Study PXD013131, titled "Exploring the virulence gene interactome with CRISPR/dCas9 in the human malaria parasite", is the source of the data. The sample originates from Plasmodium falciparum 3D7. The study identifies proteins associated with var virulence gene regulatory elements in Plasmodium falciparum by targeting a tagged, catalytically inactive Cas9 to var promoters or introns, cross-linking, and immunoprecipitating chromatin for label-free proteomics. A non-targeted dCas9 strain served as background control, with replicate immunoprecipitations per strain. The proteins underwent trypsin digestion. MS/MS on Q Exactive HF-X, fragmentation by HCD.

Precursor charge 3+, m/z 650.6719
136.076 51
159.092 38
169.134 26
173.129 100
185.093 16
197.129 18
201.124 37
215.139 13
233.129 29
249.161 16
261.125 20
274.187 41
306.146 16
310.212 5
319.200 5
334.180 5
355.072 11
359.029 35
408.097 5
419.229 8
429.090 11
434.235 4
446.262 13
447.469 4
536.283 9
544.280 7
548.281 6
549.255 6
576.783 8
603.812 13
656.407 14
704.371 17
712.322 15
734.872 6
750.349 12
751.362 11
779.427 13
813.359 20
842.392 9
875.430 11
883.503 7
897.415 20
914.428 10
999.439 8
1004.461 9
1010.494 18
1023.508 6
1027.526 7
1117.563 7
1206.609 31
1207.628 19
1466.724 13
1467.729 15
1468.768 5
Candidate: TVSPVPYPVLFSDTYHK
Match probability: 90%
Mods: none | Error: +0.2 ppm | Share of listed intensity explained: 38% | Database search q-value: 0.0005 | Protein's organism: Plasmodium falciparum | Observed mass: 1948.994 Da
Fragment assignments:
y4 548.281
y6 750.349
y7 897.415
y8 1010.494
y10 1206.609
y10 2+ 603.812
y12 1466.724
y15 2+ 875.430
b2 201.124
a2 173.129
PVL internal 310.212
imm(Y) 136.076
y12 M+1 1467.729